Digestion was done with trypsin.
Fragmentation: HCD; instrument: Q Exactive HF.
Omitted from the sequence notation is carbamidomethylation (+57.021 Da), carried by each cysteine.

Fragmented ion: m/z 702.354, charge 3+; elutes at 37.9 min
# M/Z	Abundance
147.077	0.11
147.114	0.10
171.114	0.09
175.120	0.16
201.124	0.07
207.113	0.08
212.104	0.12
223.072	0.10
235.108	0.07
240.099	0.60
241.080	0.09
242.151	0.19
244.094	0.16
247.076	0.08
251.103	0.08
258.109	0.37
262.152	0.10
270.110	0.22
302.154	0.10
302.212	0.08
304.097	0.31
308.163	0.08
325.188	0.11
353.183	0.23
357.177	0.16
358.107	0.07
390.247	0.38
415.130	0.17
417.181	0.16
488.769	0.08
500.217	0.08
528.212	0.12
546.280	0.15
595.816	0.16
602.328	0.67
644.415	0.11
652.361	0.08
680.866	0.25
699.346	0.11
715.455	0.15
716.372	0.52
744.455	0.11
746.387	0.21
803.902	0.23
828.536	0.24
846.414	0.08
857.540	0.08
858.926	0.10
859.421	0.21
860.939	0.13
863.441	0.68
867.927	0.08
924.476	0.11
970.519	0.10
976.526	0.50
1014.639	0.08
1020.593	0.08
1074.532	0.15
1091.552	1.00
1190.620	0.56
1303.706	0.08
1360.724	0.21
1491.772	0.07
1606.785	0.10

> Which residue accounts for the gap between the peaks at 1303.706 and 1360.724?
The two peaks differ by 57.018; this matches glycine (G), residue mass 57.021.

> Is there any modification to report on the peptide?
None to report.

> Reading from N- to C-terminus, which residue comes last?
That is arginine (R).

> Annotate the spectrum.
{"GL internal": 171.114, "y1": 175.120, "NP internal": 212.104, "b2-H2O": 240.099, "b2-NH3": 241.080, "QL internal": 242.151, "QD internal": 244.094, "DM internal": 247.076, "b2": 258.109, "y2": 262.152, "MGL internal": 302.154, "DMG internal": 304.097, "b3-H2O": 353.183, "LQD internal": 357.177, "y3": 390.247, "DMGL internal": 417.181, "y8++": 488.769, "y9++": 546.280, "y10++": 595.816, "y5": 602.328, "y11++": 652.361, "y12++": 680.866, "y6-NH3": 699.346, "y6": 716.372, "y13++": 746.387, "y14++": 803.902, "y7-NH3": 846.414, "y15-H2O++": 858.926, "y15-NH3++": 859.421, "y7": 863.441, "y15++": 867.927, "y16++": 924.476, "y8": 976.526, "y9-NH3": 1074.532, "y9": 1091.552, "y10": 1190.620, "y11": 1303.706, "y12": 1360.724, "y13": 1491.772, "y14": 1606.785}

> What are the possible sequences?
EQLQDMGLVDLFNPDKSR 0.99

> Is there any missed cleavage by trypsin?
Uncut after K16; total 1.

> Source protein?
Antithrombin-III (SERPINC1, A0A452RZB4, Ursus americanus), residues 366 to 383.

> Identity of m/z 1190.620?
That peak, m/z 1190.620, is y10: the last 10 residues (VDLFNPDKSR), charge 1+.

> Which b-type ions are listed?
b2.